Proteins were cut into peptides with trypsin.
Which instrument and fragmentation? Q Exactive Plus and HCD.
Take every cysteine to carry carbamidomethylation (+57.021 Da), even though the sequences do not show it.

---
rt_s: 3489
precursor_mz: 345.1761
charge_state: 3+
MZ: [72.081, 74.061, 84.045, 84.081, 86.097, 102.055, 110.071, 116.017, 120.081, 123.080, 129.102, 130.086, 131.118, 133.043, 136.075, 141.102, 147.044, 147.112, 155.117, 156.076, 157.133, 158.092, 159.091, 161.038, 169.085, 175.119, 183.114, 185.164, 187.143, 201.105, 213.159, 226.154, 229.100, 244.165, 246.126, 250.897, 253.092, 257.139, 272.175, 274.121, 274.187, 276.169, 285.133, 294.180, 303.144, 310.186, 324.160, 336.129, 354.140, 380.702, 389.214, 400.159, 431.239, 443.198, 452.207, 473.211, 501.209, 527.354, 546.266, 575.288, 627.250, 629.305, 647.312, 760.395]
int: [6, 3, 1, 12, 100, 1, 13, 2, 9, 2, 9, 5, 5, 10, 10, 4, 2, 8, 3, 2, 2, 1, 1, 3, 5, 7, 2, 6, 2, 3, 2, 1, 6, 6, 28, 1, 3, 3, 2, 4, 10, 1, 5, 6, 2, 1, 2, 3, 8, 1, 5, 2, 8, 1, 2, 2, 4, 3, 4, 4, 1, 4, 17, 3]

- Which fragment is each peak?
  y1 +K 147.112
y1++ 74.061
y2 +F 294.180
y3 +H 431.239
y4 +D 546.266
y5 +T 647.312
y5++ 324.160
y6 +L 760.395
y6++ 380.702
b2 +IC 274.121
y1-H2O 129.102
y1-NH3 130.086
y2-H2O 276.169
y5-H2O 629.305
y7-NH3++ 452.207
a2 246.126
int(DH) 253.092
int(HF-CO) 257.139
int(HF) 285.133
int(TDH-H2O) 336.129
int(TDH) 354.140
int(DHF) 400.159
int(TDHF) 501.209
immonium K-NH3 84.081
immonium L/I 86.097
immonium H 110.071
immonium F 120.081
immonium C(cam) 133.043

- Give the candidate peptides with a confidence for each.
  ICLTDHFK
Confidence: 99%
Alternatives: none